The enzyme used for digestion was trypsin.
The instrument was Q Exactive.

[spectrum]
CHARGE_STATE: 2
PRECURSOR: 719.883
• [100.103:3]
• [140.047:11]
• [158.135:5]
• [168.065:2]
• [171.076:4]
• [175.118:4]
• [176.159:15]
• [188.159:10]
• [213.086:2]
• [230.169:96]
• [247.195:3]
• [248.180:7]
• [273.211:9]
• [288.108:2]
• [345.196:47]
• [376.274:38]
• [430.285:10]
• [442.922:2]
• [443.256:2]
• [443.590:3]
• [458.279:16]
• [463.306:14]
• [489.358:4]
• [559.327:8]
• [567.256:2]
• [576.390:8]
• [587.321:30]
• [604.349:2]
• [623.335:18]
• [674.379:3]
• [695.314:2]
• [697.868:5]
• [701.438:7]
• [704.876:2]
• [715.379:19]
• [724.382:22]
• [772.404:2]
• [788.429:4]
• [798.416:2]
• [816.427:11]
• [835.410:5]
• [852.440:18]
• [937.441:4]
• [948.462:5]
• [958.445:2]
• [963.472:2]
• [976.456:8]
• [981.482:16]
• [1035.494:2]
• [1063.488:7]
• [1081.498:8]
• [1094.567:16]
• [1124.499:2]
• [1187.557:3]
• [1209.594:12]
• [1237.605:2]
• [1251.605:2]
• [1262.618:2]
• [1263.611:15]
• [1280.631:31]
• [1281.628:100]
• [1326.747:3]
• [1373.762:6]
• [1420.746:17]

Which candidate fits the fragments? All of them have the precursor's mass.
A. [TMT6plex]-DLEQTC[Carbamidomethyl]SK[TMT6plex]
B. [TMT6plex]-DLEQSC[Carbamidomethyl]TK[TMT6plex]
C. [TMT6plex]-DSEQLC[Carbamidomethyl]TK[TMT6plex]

Best fit: A

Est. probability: 99%
Assignments: {"cleaved tag": 230.17, "b1": 345.20, "y1": 376.27, "a2": 430.29, "b2": 458.28, "y2": 463.31, "a3": 559.33, "b3": 587.32, "y3": 623.34, "b4": 715.38, "y4": 724.38, "a5": 788.43, "b5-H2O": 798.42, "b5": 816.43, "y5-NH3": 835.41, "y5": 852.44, "a6": 948.46, "b6-H2O": 958.45, "y6-H2O": 963.47, "b6": 976.46, "y6": 981.48, "a7": 1035.49, "b7": 1063.49, "y7": 1094.57}